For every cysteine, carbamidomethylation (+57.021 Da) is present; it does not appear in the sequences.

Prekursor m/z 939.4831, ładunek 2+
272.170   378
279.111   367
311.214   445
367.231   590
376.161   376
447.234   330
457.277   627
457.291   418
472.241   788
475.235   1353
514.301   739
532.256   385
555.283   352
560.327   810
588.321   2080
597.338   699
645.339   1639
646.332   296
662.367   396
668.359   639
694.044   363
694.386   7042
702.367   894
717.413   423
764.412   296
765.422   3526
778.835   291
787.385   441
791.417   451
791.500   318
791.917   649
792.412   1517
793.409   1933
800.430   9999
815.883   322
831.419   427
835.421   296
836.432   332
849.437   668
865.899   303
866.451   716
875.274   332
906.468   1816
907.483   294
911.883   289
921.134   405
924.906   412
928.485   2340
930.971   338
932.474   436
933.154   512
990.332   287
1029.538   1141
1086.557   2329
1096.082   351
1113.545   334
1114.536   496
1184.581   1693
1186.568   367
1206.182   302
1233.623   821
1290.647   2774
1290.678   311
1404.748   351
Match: FMPVLGFGTYAPPEVPR
Conf.: confident
PTMs: none | Molecular formula: C90H132N20O22S | Precursor error: -1.6 ppm | Explained intensity: 73% | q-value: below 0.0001 | Peptide ends: one end was not made by the enzyme | Order taken from the database: F1-M2, P3-V4, P13-V15, P16-R17
Fragment matches:
  272.170 y2
  279.111 b2
  367.231 int PVLG
  475.235 b4
  514.301 int PVLGF
  560.327 a5
  588.321 b5
  597.338 y5
  645.339 b6
  694.386 y6
  702.367 y13^2
  764.412 a7
  765.422 y7
  791.417 y15-18^2
  791.917 y15-17^2
  792.412 b7
  800.430 y15^2
  831.419 b8-18
  849.437 b8
  928.485 y8
  930.971 prec-17^2
  932.474 b9-18
  1029.538 y9
  1086.557 y10
  1113.545 b10
  1184.581 b11
  1233.623 y11
  1290.647 y12

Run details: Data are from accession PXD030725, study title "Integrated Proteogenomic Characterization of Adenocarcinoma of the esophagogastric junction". Species sampled: Homo sapiens. Experimental condition: material: esophagogastric junction tissue. For digestion, trypsin was used. Mass spectrometer used: autoflex.